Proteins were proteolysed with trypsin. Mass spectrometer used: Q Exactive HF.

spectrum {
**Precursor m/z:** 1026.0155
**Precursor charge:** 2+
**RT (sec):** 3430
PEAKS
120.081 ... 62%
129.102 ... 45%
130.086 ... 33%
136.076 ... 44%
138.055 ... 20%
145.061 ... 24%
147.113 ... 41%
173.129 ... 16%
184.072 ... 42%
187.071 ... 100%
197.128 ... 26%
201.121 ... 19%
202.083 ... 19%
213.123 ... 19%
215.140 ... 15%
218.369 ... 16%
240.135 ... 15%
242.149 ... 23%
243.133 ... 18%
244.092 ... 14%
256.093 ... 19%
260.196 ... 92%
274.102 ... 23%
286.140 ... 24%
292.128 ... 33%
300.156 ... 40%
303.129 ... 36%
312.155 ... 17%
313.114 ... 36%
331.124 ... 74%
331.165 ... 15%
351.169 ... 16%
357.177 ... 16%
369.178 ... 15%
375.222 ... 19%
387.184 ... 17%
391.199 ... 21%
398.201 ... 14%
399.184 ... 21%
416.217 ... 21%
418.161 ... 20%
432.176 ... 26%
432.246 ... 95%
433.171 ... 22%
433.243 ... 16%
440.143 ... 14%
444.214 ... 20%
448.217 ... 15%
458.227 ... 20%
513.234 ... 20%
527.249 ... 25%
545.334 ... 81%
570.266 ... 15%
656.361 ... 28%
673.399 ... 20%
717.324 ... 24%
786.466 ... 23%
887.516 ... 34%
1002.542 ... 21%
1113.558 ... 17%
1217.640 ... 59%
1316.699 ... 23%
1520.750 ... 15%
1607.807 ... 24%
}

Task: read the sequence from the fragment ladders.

Taking the precursor at m/z 1026.0155 with its charge of 2+, we get a neutral mass of 2050.016 Da.

Stepping through the y ions from the C-terminus, beginning from water plus a proton (19.018):
y1 147.113: +128.095 = K
y2 260.196: +113.083 = L/I
y3 375.222: +115.026 = D
y4 432.246: +57.024 = G
y5 545.334: +113.088 = L/I
y6 673.399: +128.065 = Q
y7 786.466: +113.067 = L/I
y8 887.516: +101.050 = T
y9 1002.542: +115.026 = D
y11 1217.640: +215.098 = possibly N + T, or Q + S
y12 1316.699: +99.059 = V
y 1607.807: +291.108 = possibly Q + Y
Beyond the last y ion, up to the whole peptide (MH+): 443.22 = an unread stretch

Stepping through the b ions from the N-terminus, beginning from a proton (1.007):
b2 145.061: +144.054 = possibly G + S
b3 202.083: +57.022 = G
b4 331.124: +129.041 = E
b5 444.214: +113.090 = L/I

Combined: [144.054]GEL[291.108]V[215.098]DTLQLGDLK. These steps give only the mass of each gap. I and L are not distinguished.

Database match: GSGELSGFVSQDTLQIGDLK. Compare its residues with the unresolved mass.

GS accounts for the 144.054 gap (calc. 144.053).
SGF accounts for the 291.108 gap (calc. 291.122).
SQ accounts for the 215.098 gap (calc. 215.091).
Peptide mass: 2050.022 Da (calculated).

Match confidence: 99%
Labelled peaks:
m/z 147.113: y1
m/z 260.196: y2
m/z 375.222: y3
m/z 432.246: y4
m/z 545.334: y5
m/z 673.399: y6
m/z 786.466: y7
m/z 887.516: y8
m/z 1002.542: y9
m/z 1217.640: y11
m/z 1316.699: y12
m/z 1607.807: y15
m/z 145.061: b2
m/z 202.083: b3
m/z 331.124: b4
m/z 444.214: b5
m/z 129.102: y1-H2O
m/z 130.086: y1-NH3
m/z 656.361: y6-NH3
m/z 1113.558: y10-NH3
m/z 184.072: b3-H2O
m/z 313.114: b4-H2O
m/z 513.234: b6-H2O
m/z 717.324: b8-H2O
m/z 303.129: a4
m/z 173.129: internal LS-CO
m/z 187.071: internal GE
m/z 197.128: internal TL-H2O
m/z 201.121: internal LS
m/z 215.140: internal TL
m/z 242.149: internal LQ
m/z 243.133: internal EL
m/z 244.092: internal QD
m/z 256.093: internal SGE-H2O
m/z 274.102: internal SGE
m/z 286.140: internal IGD
m/z 292.128: internal SGF
m/z 300.156: internal GEL
m/z 387.184: internal SGEL
m/z 391.199: internal SGFV
m/z 458.227: internal QDTL
m/z 120.081: imm. F